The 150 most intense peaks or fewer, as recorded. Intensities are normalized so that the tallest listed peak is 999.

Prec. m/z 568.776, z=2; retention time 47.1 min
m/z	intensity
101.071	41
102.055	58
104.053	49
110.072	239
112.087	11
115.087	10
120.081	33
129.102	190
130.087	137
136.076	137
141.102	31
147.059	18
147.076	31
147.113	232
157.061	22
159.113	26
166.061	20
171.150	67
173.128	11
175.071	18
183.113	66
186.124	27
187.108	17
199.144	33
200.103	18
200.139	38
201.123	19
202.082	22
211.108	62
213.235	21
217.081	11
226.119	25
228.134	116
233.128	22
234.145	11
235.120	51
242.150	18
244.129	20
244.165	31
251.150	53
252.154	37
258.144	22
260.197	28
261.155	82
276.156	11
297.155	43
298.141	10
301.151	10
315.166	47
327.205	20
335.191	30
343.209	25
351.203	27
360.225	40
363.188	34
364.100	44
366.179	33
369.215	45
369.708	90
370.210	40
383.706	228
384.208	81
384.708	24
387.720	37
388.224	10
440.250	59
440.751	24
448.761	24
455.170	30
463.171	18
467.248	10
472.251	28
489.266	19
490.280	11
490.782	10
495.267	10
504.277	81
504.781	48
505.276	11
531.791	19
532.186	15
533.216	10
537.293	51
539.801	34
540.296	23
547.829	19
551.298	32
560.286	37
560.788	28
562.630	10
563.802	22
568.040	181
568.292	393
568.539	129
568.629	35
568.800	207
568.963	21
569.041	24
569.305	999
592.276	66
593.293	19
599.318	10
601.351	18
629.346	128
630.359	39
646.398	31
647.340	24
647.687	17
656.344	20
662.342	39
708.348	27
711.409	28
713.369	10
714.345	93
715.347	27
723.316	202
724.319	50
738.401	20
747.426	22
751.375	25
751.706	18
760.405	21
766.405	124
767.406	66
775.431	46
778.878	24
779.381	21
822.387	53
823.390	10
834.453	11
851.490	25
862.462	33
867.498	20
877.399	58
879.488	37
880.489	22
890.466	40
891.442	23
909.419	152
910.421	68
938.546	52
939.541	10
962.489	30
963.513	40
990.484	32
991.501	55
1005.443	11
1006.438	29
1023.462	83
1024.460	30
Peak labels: 147.11 -> y1 +K, 261.16 -> y2 +N, 360.23 -> y3 +V, 489.27 -> y4 +E, 592.28 -> y5 +C, 723.32 -> y6 +M, 822.39 -> y7 +V, 909.42 -> y8 +S, 1023.46 -> y9 +N, 228.13 -> b2 +IN, 315.17 -> b3 +S, 129.10 -> y1-H2O, 130.09 -> y1-NH3, 244.13 -> y2-NH3, 1005.44 -> y9-H2O, 1006.44 -> y9-NH3, 211.11 -> b2-NH3, 297.16 -> b3-H2O, 298.14 -> b3-NH3, 200.14 -> a2, 301.15 -> NSV internal, 364.10 -> MCE internal, 463.17 -> VMCE internal, 102.06 -> immonium E, 104.05 -> immonium M, 724.32 -> y6 isotope, 823.39 -> y7 isotope, 910.42 -> y8 isotope, 1024.46 -> y9 isotope
ID: INSVMCEVNK
Match probability: 99%
Modified residues: none | Elemental formula: C46H81N13O16S2 | Calculated mass: 1135.5366 Da | Explained intensity: 25% | Bond coverage: 9 of 9 | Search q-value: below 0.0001 | Protein's organism: Mus musculus | Measured neutral mass: 1135.537 Da

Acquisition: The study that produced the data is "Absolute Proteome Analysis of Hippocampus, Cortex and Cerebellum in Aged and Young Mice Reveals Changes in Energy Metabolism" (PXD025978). Species of origin: Mus musculus. Label-free total protein approach proteomics comparing young (1 month) and aged (22 month) mouse brains. Hippocampus, frontal cortex and cerebellum from five animals per age group were analysed to assess age-related changes in energy metabolism and neurotransmission proteins. Sample conditions: strain: C57BL/10J; extract: SDS lysate, MED FASP LysC and trypsin digest. Digested with trypsin. The measurements used Q Exactive HF as the mass spectrometer and HCD for fragmentation.